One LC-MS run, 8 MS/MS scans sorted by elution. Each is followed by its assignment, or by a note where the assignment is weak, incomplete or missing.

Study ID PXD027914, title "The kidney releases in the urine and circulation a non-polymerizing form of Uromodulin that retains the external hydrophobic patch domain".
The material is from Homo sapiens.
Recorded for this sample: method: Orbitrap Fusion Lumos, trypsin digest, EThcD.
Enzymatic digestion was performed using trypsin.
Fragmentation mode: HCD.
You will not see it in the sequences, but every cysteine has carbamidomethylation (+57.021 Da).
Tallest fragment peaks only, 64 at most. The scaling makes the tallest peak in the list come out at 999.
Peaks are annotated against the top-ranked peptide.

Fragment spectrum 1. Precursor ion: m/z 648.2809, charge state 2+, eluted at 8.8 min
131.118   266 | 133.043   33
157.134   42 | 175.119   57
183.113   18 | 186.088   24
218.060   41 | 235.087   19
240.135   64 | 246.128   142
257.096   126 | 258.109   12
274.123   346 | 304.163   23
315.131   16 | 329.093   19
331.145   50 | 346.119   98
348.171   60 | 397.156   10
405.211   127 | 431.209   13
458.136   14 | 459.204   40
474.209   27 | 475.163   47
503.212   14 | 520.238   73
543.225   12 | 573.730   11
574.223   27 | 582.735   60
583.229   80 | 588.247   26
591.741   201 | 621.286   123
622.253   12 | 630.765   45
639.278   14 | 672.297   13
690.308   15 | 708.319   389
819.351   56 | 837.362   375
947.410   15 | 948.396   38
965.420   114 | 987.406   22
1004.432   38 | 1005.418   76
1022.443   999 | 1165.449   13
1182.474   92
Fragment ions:
| m/z | ion |
|---|---|
| 175.119 | y_1 |
| 304.163 | y_2 |
| 405.211 | y_3 |
| 520.238 | y_4 |
| 621.286 | y_5 |
| 708.319 | y_6 |
| 837.362 | y_7 |
| 965.420 | y_8 |
| 1022.443 | y_9 |
| 1182.474 | y_10 |
| 591.741 | y_10^2+ |
| 274.123 | b_2 |
| 331.145 | b_3 |
| 459.204 | b_4 |
| 588.247 | b_5 |
| 503.212 | y_4-NH3 |
| 690.308 | y_6-H2O |
| 819.351 | y_7-H2O |
| 947.410 | y_8-H2O |
| 948.396 | y_8-NH3 |
| 474.209 | y_8-H2O^2+ |
| 1004.432 | y_9-H2O |
| 1005.418 | y_9-NH3 |
| 1165.449 | y_10-NH3 |
| 582.735 | y_10-H2O^2+ |
| 583.229 | y_10-NH3^2+ |
| 246.128 | a_2 |
| 431.209 | a_4 |
| 639.278 | prec-H2O^2+ |
| 186.088 | int(GQ) |
| 218.060 | int(CG) |
| 258.109 | int(QE) |
| 315.131 | int(GQE) |
| 346.119 | int(CGQ) |
| 475.163 | int(CGQE) |
| 133.043 | C(cam) immonium |
ID: LCGQESTDTER
Reliability: 99%
Precursor mass error: +1.0 ppm

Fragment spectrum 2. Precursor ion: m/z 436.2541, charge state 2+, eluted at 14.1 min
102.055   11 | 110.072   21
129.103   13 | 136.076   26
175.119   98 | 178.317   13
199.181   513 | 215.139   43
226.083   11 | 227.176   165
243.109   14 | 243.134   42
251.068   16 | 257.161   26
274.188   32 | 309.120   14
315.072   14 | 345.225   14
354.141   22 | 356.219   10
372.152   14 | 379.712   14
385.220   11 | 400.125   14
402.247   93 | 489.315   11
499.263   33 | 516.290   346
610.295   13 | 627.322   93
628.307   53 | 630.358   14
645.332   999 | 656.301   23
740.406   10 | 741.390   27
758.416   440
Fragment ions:
| m/z | ion |
|---|---|
| 175.119 | y_1 |
| 274.188 | y_2 |
| 345.225 | y_3 |
| 402.247 | y_4 |
| 516.290 | y_5 |
| 645.332 | y_6 |
| 758.416 | y_7 |
| 379.712 | y_7^2+ |
| 227.176 | b_2 |
| 356.219 | b_3 |
| 257.161 | y_2-NH3 |
| 385.220 | y_4-NH3 |
| 499.263 | y_5-NH3 |
| 627.322 | y_6-H2O |
| 628.307 | y_6-NH3 |
| 740.406 | y_7-H2O |
| 741.390 | y_7-NH3 |
| 199.181 | a_2 |
| 215.139 | int(LE-CO) |
| 243.109 | int(NGA) |
| 243.134 | int(LE) |
| 372.152 | int(ENGA) |
| 102.055 | E immonium |
ID: ILENGAVR
Reliability: 99%
Precursor mass error: +1.5 ppm

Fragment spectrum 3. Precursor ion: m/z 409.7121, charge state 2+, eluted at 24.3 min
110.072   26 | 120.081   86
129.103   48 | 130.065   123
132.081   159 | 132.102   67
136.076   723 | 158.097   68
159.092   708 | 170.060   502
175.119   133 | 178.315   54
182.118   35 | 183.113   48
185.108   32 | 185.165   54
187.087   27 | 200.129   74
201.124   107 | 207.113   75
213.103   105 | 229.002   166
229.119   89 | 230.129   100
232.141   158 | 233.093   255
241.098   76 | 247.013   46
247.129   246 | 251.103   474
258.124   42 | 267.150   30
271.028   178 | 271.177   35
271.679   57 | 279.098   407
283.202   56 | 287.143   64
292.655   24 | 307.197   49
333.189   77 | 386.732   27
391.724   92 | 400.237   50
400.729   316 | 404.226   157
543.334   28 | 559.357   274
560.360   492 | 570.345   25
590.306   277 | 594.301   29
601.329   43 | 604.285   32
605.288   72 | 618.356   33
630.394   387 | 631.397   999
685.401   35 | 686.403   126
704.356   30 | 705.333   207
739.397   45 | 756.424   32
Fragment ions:
| m/z | ion |
|---|---|
| 175.119 | y_1 |
| 333.189 | y_3 |
| 404.226 | y_4 |
| 590.306 | y_5 |
| 705.333 | y_6 |
| 229.119 | b_2 |
| 287.143 | y_5-NH3^2+ |
| 201.124 | a_2 |
| 159.092 | W immonium |
ID: IDWAASR
Reliability: 80%

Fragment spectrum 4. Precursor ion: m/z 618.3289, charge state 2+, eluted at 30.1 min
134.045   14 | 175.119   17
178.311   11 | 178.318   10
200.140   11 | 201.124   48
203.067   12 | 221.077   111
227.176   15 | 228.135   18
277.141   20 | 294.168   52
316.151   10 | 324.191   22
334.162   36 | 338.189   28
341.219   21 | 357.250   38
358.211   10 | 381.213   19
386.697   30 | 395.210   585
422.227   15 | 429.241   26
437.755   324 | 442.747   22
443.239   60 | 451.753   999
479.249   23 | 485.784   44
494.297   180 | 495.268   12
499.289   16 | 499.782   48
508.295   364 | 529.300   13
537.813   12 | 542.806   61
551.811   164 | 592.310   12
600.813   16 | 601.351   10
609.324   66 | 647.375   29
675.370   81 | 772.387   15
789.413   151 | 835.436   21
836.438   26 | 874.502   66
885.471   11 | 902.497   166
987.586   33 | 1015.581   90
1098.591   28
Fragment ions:
| m/z | ion |
|---|---|
| 134.045 | y_1 |
| 221.077 | y_2 |
| 334.162 | y_3 |
| 1098.591 | y_10 |
| 294.168 | b_2 |
| 422.227 | b_3 |
| 479.249 | b_4 |
| 675.370 | b_6 |
| 338.189 | b_6^2+ |
| 789.413 | b_7 |
| 395.210 | b_7^2+ |
| 902.497 | b_8 |
| 451.753 | b_8^2+ |
| 1015.581 | b_9 |
| 508.295 | b_9^2+ |
| 551.811 | b_10^2+ |
| 203.067 | y_2-H2O |
| 316.151 | y_3-H2O |
| 277.141 | b_2-NH3 |
| 772.387 | b_7-NH3 |
| 386.697 | b_7-NH3^2+ |
| 885.471 | b_8-NH3 |
| 442.747 | b_8-H2O^2+ |
| 443.239 | b_8-NH3^2+ |
| 499.289 | b_9-H2O^2+ |
| 499.782 | b_9-NH3^2+ |
| 542.806 | b_10-H2O^2+ |
| 647.375 | a_6 |
| 874.502 | a_8 |
| 987.586 | a_9 |
| 609.324 | prec-H2O^2+ |
| 200.140 | int(NL-CO) |
| 201.124 | int(LS) |
| 227.176 | int(LL) |
| 228.135 | int(NL) |
| 341.219 | int(NLL) |
ID: HRQGPVNLLSD
Reliability: 99%
Precursor mass error: +1.1 ppm

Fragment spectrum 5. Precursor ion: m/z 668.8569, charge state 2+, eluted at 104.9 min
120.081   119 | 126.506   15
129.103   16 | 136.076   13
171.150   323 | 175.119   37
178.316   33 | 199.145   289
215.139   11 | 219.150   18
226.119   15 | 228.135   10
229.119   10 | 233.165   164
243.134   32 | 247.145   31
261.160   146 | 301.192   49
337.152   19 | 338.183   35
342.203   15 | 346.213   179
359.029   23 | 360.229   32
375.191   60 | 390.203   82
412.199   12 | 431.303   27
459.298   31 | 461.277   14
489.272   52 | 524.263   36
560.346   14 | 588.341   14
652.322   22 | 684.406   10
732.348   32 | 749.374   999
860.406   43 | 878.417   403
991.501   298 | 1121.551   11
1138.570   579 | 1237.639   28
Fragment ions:
| m/z | ion |
|---|---|
| 175.119 | y_1 |
| 338.183 | y_2 |
| 524.263 | y_3 |
| 652.322 | y_4 |
| 749.374 | y_5 |
| 375.191 | y_5^2+ |
| 878.417 | y_6 |
| 991.501 | y_7 |
| 1138.570 | y_8 |
| 1237.639 | y_9 |
| 199.145 | b_2 |
| 346.213 | b_3 |
| 459.298 | b_4 |
| 588.341 | b_5 |
| 732.348 | y_5-NH3 |
| 860.406 | y_6-H2O |
| 1121.551 | y_8-NH3 |
| 171.150 | a_2 |
| 431.303 | a_4 |
| 560.346 | a_5 |
| 215.139 | int(LE-CO) |
| 219.150 | int(VF-CO) |
| 226.119 | int(PQ) |
| 233.165 | int(FL-CO) |
| 243.134 | int(LE) |
| 247.145 | int(VF) |
| 261.160 | int(FL) |
| 360.229 | int(VFL) |
| 390.203 | int(FLE) |
| 412.199 | int(PQW) |
| 489.272 | int(VFLE) |
| 120.081 | F immonium |
| 136.076 | Y immonium |
ID: VVFLEPQWYR
Reliability: 99%
Precursor mass error: +1.3 ppm

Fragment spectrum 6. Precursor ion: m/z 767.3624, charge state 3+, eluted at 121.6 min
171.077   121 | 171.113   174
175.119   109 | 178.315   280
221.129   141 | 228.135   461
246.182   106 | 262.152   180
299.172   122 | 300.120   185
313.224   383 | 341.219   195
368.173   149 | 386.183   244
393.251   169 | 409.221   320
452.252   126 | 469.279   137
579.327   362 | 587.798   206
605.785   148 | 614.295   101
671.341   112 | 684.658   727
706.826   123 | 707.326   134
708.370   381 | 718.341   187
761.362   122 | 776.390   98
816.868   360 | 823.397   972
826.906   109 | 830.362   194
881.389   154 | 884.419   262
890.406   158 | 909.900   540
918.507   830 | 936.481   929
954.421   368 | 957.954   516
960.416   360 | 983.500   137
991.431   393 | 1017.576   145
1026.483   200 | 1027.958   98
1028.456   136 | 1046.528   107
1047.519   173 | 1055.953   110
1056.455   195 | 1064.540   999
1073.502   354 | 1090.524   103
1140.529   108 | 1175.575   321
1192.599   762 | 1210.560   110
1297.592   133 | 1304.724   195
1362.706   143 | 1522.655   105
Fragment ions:
| m/z | ion |
|---|---|
| 246.182 | y_2 |
| 393.251 | y_3 |
| 671.341 | y_5 |
| 960.416 | y_7 |
| 1073.502 | y_8 |
| 1210.560 | y_9 |
| 605.785 | y_9^2+ |
| 1297.592 | y_10 |
| 826.906 | y_13^2+ |
| 884.419 | y_14^2+ |
| 957.954 | y_15^2+ |
| 1026.483 | y_16^2+ |
| 684.658 | y_16^3+ |
| 718.341 | y_17^3+ |
| 386.183 | b_3 |
| 761.362 | b_6 |
| 890.406 | b_7 |
| 1090.524 | b_9 |
| 614.295 | b_10^2+ |
| 954.421 | b_15^2+ |
| 1027.958 | b_16^2+ |
| 368.173 | b_3-H2O |
| 221.129 | a_2 |
| 1028.456 | b_16^2+ iso1 |
ID: FTHFDLELSHLCEYDFVK
Reliability: 99%
Precursor mass error: +1.5 ppm

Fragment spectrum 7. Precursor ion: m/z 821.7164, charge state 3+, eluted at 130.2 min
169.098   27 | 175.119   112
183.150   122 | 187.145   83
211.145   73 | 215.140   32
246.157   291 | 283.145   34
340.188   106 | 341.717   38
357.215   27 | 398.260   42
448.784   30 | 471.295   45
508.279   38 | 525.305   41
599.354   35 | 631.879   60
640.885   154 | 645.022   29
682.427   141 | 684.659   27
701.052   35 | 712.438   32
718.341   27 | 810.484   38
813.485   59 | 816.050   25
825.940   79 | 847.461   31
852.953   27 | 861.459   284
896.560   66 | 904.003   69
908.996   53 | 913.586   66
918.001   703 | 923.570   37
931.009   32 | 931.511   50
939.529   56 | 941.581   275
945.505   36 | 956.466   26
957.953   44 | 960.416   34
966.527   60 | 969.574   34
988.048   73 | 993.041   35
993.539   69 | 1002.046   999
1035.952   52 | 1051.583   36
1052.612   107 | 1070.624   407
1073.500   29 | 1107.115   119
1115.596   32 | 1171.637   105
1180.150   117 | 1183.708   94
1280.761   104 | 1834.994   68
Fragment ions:
| m/z | ion |
|---|---|
| 508.279 | y_4 |
| 960.416 | y_7 |
| 1073.500 | y_8 |
| 957.953 | y_15^2+ |
| 684.659 | y_16^3+ |
| 718.341 | y_17^3+ |
| 1035.952 | b_16^2+ |
| 283.145 | a_2 |
| 816.050 | prec-NH3^3+ |
ID: YFTHFDLELSHLCEYDFVK
Reliability: 75%

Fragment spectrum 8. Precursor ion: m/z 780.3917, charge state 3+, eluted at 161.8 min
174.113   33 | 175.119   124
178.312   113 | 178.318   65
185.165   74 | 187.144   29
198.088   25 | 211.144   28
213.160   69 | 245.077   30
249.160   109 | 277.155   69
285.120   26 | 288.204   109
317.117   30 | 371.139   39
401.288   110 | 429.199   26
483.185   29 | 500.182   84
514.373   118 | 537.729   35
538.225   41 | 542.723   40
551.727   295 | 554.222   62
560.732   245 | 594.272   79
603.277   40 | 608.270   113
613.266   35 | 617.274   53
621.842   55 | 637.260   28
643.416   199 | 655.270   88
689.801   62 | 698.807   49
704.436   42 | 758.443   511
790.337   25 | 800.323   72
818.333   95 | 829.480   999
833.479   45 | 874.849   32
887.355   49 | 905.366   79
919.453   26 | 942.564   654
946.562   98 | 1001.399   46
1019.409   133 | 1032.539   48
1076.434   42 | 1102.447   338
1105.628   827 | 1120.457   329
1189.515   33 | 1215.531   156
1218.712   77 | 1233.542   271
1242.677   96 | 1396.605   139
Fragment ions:
| m/z | ion |
|---|---|
| 175.119 | y_1 |
| 288.204 | y_2 |
| 401.288 | y_3 |
| 514.373 | y_4 |
| 643.416 | y_5 |
| 758.443 | y_6 |
| 829.480 | y_7 |
| 942.564 | y_8 |
| 1105.628 | y_9 |
| 1218.712 | y_10 |
| 245.077 | b_2 |
| 483.185 | b_4 |
| 554.222 | b_5 |
| 655.270 | b_6 |
| 818.333 | b_7 |
| 905.366 | b_8 |
| 1019.409 | b_9 |
| 1120.457 | b_10 |
| 560.732 | b_10^2+ |
| 1233.542 | b_11 |
| 617.274 | b_11^2+ |
| 1396.605 | b_12 |
| 698.807 | b_12^2+ |
| 637.260 | b_6-H2O |
| 800.323 | b_7-H2O |
| 887.355 | b_8-H2O |
| 1001.399 | b_9-H2O |
| 1102.447 | b_10-H2O |
| 551.727 | b_10-H2O^2+ |
| 1215.531 | b_11-H2O |
| 608.270 | b_11-H2O^2+ |
| 689.801 | b_12-H2O^2+ |
| 790.337 | a_7 |
| 249.160 | int(LY-CO) |
| 277.155 | int(LY) |
| 429.199 | int(LADE) |
ID: N[Deamidated]ETHATYSNTLYLADEIIIR via the M+1 peak
Reliability: 90%